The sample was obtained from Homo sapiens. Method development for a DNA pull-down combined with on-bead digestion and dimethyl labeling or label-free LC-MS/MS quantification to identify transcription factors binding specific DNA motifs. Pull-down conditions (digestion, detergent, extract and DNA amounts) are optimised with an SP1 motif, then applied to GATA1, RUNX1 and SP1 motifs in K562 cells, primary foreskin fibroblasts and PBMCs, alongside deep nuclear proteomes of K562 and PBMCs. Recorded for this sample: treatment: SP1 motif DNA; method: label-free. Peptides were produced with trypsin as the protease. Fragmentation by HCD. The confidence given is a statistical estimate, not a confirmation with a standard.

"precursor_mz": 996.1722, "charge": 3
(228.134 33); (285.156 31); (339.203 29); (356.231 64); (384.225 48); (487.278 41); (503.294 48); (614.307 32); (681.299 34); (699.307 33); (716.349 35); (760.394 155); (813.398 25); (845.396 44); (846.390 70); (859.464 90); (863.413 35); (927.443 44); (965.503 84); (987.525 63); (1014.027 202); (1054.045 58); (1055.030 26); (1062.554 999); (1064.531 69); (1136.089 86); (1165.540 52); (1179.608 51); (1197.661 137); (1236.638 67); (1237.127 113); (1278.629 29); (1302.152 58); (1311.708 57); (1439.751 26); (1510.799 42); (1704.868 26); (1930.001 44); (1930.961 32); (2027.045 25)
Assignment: GVGGLMNSFPPPQGHAQNPLQVGAELQSR (prob. 99%)
PTMs: none
Formula: C129H204N40O40S
Error: +2.3 ppm
Bonds covered: 16 of 28
Taxon: Homo sapiens
Peaks accounted for:
(228.134 33) = internal QV; (285.156 31) = internal QVG; (339.203 29) = internal PLQ; (356.231 64) = a5; (384.225 48) = b5; (487.278 41) = ?; (503.294 48) = y4; (614.307 32) = internal PPPQGH; (681.299 34) = ?; (699.307 33) = b8-NH3; (716.349 35) = b8; (760.394 155) = y7; (813.398 25) = ?; (845.396 44) = b9-H2O; (846.390 70) = b9-NH3; (859.464 90) = y8; (863.413 35) = b9; (927.443 44) = ?; (965.503 84) = y18^2; (987.525 63) = y9; (1014.027 202) = y19^2; (1054.045 58) = y20-NH3^2; (1055.030 26) = ?; (1062.554 999) = y20^2; (1064.531 69) = b21^2; (1136.089 86) = y21^2; (1165.540 52) = ?; (1179.608 51) = y22^2; (1197.661 137) = y11; (1236.638 67) = y23^2; (1237.127 113) = ?; (1278.629 29) = ?; (1302.152 58) = y24^2; (1311.708 57) = y12; (1439.751 26) = y13; (1510.799 42) = y14; (1704.868 26) = y16; (1930.001 44) = y18; (1930.961 32) = ?; (2027.045 25) = y19